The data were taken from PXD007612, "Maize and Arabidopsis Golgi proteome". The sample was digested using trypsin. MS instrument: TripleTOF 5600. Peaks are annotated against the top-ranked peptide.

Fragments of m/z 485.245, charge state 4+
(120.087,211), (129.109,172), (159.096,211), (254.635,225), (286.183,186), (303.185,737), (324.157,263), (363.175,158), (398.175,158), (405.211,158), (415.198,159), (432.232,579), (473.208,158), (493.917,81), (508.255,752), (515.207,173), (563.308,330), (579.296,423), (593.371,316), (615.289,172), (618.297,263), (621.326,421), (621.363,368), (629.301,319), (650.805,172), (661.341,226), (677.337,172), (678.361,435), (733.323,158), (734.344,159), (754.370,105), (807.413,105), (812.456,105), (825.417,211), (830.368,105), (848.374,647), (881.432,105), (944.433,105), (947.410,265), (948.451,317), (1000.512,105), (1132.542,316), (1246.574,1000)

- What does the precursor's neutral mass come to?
  The expression (m/z − 1.00728) × 4 evaluates to 1936.951 Da.

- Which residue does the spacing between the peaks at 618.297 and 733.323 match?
  Observed difference: 115.026. Matching residue: aspartate (D). Residue mass: 115.027.

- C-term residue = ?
  It is arginine (R).

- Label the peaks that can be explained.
  303.185,y2 +QR
432.232,y3 +E
618.297,y4 +W
733.323,y5 +D
848.374,y6 +D
947.410,y7 +V
1132.542,y9 +GK
1246.574,y10 +N
508.255,b5
254.635,b5^2
621.326,b6 +I
415.198,y3-17
830.368,y6-18
615.289,y10-17^2
650.805,y11-17^2

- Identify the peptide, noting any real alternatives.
  AIHADIANGKVDDWEQR
How sure: secure

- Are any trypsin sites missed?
  Missed cleavage count: 1; located after K10.